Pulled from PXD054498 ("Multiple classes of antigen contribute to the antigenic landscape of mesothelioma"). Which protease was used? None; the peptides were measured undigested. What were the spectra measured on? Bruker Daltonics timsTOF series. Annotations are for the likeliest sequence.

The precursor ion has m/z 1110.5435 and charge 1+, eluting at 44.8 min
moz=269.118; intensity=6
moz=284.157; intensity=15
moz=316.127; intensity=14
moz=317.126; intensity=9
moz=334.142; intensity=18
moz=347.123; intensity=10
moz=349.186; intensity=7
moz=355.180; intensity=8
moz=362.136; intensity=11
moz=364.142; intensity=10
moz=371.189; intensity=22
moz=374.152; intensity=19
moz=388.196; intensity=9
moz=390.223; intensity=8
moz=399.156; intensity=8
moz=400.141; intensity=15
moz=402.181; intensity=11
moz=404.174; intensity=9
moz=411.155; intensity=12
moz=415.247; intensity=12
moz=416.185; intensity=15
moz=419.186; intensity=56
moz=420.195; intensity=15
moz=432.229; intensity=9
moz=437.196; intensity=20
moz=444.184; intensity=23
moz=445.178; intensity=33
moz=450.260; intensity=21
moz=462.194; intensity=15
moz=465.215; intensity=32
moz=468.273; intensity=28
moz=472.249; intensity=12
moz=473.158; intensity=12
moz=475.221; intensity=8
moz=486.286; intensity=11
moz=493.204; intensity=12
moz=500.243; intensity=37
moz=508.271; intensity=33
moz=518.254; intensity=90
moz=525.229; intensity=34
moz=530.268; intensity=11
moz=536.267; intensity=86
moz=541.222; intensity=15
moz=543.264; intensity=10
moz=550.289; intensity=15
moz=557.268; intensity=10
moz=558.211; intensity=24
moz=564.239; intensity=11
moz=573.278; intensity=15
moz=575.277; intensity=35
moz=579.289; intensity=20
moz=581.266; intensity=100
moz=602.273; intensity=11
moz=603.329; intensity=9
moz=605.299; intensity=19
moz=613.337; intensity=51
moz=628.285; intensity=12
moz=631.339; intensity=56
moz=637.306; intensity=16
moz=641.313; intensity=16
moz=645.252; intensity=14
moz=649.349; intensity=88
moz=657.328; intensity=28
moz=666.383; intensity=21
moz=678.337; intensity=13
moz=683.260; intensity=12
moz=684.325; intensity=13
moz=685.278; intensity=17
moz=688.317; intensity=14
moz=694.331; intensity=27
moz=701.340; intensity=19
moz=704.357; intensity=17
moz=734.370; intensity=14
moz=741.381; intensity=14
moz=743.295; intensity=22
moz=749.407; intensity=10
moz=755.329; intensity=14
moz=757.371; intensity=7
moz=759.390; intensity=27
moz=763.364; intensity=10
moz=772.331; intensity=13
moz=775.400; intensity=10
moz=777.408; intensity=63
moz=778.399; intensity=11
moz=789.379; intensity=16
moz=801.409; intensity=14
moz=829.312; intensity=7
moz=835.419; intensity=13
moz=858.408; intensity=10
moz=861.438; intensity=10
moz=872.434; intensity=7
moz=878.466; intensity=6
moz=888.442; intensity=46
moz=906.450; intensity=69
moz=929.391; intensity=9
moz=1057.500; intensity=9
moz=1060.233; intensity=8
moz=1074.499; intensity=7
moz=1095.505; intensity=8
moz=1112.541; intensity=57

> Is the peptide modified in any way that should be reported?
None.

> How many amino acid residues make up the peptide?
Residues: 9.

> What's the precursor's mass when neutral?
Result 1109.536 Da; calc: (m/z − 1.00728) × 1.

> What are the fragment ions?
{"462.194": "y3", "575.277": "y4", "437.196": "b4", "536.267": "b5", "649.349": "b6", "777.408": "b7", "906.450": "b8", "316.127": "y2-H2O", "444.184": "y3-H2O", "557.268": "y4-H2O", "419.186": "b4-H2O", "518.254": "b5-H2O", "631.339": "b6-H2O", "759.390": "b7-H2O", "888.442": "b8-H2O", "508.271": "a5", "749.407": "a7", "878.466": "a8", "371.189": "int(LQE)", "415.247": "int(TTVL)", "420.195": "b4-H2O isotope", "778.399": "b7 isotope"}

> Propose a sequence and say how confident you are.
AYTTVLQEW (confidence 0.99)

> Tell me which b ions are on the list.
b4, b5, b6, b7 and b8.

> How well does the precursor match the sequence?
Error in ppm: -2.8 (calculated m/z 1110.5466).